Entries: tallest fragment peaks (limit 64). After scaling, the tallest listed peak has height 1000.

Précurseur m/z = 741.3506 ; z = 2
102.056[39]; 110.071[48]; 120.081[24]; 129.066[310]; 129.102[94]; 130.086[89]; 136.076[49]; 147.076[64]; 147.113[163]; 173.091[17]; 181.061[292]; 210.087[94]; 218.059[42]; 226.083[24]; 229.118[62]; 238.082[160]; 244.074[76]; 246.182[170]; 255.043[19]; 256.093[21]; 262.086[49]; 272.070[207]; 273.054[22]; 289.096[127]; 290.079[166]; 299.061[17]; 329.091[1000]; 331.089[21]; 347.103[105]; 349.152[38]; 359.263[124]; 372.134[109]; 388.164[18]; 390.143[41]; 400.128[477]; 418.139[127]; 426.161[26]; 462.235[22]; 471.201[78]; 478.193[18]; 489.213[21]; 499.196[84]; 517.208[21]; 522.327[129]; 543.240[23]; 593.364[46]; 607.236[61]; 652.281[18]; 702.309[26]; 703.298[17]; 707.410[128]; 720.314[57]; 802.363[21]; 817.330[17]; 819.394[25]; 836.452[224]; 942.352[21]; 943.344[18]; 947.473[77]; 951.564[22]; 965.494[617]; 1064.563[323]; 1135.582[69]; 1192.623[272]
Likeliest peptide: EC[Carbamidomethyl]GAVEENAYIVK
Posterior probability: 0.99
Could also be: none
PTMs: carbamidomethylation on C2
Calculated monoisotopic mass: 1480.6868 Da
Precursor mass error: -0.1 ppm
Share of listed intensity explained: 79%
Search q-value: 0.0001
Interpreted peaks: 102.056 is a1 | 129.066 is internal-GA | 129.102 is y1-H2O | 130.086 is y1-NH3 | 136.076 is Y immonium | 147.113 is y1 | 218.059 is internal-C[Carbamidomethyl]G | 229.118 is internal-VE | 246.182 is y2 | 262.086 is a2 | 272.070 is b2-H2O | 289.096 is internal-C[Carbamidomethyl]GA | 290.079 is b2 | 329.091 is b3-H2O | 347.103 is b3 | 349.152 is internal-NAY | 359.263 is y3 | 388.164 is internal-C[Carbamidomethyl]GAV | 390.143 is a4 | 400.128 is b4-H2O | 418.139 is b4 | 462.235 is internal-NAYI | 478.193 is internal-ENAY | 489.213 is a5 | 499.196 is b5-H2O | 517.208 is b5 | 522.327 is y4 | 593.364 is y5 | 707.410 is y6 | 836.452 is y7 | 942.352 is b9-H2O | 943.344 is b9-NH3 | 947.473 is y8-H2O | 965.494 is y8 | 1064.563 is y9 | 1192.623 is y11

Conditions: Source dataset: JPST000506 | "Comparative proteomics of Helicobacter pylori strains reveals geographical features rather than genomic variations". Experimental condition: organism: Helicobacter pylori. Digestion protease: trypsin.